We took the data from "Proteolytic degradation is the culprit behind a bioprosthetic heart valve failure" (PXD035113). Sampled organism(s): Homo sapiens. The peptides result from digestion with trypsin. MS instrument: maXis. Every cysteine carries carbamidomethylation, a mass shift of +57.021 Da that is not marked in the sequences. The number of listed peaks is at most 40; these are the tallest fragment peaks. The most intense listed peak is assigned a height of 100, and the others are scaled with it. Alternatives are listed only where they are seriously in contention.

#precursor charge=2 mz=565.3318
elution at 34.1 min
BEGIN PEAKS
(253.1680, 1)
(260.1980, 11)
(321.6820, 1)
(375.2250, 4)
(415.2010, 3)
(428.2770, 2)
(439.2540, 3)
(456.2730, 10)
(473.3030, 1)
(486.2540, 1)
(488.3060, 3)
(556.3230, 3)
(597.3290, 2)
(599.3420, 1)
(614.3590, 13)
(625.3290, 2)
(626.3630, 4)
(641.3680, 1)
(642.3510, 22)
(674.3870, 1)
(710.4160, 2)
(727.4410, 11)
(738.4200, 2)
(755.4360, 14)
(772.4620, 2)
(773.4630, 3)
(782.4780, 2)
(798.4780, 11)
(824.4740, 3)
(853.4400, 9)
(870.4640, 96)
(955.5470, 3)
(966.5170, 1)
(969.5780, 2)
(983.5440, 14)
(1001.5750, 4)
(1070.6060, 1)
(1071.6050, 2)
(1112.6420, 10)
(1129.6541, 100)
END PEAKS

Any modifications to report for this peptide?
No modifications to list.

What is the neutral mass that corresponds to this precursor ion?
Neutral mass: 1128.649 Da; formula: (m/z − 1.00728) × 2.

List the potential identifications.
{"RLWWLDLK": "probable, 85%", "something else": "unlikely, 15%"}

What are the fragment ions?
- 253.17: b_2-NH3+
- 260.20: y_2+
- 321.68: b_4++
- 375.23: y_3+
- 415.20: WLD internal
- 428.28: a_3+
- 456.27: b_3+
- 486.25: LWW internal
- 488.31: y_4+
- 556.32: p-H2O++
- 614.36: a_4+
- 625.33: b_4-NH3+
- 642.35: b_4+
- 674.39: y_5+
- 727.44: a_5+
- 755.44: b_5+
- 853.44: b_6-NH3+
- 870.46: b_6+
- 955.55: y_7-H2O+
- 966.52: b_7-NH3+
- 983.54: b_7+
- 1129.65: p+